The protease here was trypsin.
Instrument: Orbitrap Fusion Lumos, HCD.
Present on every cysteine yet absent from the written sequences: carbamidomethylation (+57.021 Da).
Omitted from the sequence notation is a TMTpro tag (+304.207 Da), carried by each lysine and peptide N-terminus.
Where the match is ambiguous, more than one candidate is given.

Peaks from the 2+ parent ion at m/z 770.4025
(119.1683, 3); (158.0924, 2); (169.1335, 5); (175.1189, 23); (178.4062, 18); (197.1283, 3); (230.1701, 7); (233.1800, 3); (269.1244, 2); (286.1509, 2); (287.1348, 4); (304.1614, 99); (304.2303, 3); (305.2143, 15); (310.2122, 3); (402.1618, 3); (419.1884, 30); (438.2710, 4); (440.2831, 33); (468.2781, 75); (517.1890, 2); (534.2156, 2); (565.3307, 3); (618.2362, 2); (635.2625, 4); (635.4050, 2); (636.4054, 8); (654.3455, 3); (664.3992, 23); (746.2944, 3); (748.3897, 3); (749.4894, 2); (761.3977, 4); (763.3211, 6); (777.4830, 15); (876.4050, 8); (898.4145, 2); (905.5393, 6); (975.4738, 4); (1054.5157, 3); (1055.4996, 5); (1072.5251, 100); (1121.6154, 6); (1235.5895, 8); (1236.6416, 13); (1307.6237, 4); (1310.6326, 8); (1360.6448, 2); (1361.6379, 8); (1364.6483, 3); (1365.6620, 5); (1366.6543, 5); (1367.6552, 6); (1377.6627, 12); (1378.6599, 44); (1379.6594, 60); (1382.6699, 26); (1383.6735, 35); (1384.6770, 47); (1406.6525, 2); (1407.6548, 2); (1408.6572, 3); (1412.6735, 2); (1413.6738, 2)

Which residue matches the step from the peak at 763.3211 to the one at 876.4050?
That is a gap of 113.0839, so it matches leucine or isoleucine (L/I) (residue mass 113.0841).

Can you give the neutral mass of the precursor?
Mass (neutral) 1538.790 Da, computed as (m/z − 1.00728) × 2.

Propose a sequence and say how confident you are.
YPVIQTDDER
Est. probability: 0.99

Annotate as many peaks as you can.
158.0924: y1-NH3+, 169.1335: int(PV-CO), 175.1189: y1+, 197.1283: int(PV), 286.1509: y2-H2O+, 287.1348: y2-NH3+, 304.1614: y2+, 305.2143: intact tag, 310.2122: int(PVI), 402.1618: y3-NH3+, 419.1884: y3+, 438.2710: int(PVIQ), 440.2831: a1+, 468.2781: b1+, 517.1890: y4-NH3+, 534.2156: y4+, 565.3307: b2+, 618.2362: y5-NH3+, 635.2625: y5+, 636.4054: a3+, 654.3455: int(PVIQTD), 664.3992: b3+, 746.2944: y6-NH3+, 749.4894: a4+, 761.3977: p-H2O++, 763.3211: y6+, 777.4830: b4+, 876.4050: y7+, 905.5393: b5+, 975.4738: y8+, 1054.5157: y9-H2O+, 1055.4996: y9-NH3+, 1072.5251: y9+, 1121.6154: b7+, 1236.6416: b8+

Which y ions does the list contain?
y1, y2, y3, y4, y5, y6, y7, y8 and y9.

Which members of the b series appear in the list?
b1, b2, b3, b4, b5, b7 and b8.

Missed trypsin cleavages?
Count: 0.

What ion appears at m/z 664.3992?
The ion observed at m/z 664.3992 is b3+. It represents the first 3 residues (YPV), charge 1+.